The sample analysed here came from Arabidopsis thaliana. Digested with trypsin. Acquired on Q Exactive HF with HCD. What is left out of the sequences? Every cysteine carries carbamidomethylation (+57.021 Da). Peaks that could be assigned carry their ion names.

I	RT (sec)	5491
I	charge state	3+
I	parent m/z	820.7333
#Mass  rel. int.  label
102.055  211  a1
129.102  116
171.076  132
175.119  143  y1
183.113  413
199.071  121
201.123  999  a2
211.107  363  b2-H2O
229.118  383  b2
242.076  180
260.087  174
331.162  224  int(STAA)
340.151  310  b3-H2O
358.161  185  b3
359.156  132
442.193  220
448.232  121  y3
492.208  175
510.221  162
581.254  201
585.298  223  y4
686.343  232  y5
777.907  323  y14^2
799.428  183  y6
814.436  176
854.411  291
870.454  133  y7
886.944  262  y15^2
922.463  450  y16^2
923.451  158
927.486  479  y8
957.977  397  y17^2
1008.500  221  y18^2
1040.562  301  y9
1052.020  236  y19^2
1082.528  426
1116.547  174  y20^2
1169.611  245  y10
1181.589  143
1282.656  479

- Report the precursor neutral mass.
  2459.178 Da, i.e. (m/z − 1.00728) × 3.

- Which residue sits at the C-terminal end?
  That is arginine (R).

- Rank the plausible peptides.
  * EVESTAAW(+31.99)GSQLELGALTHCLR [highly likely, 90%]

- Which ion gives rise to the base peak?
  The ion observed at m/z 201.123 is a2. It represents the first 2 residues (EV), charge 1+, minus CO.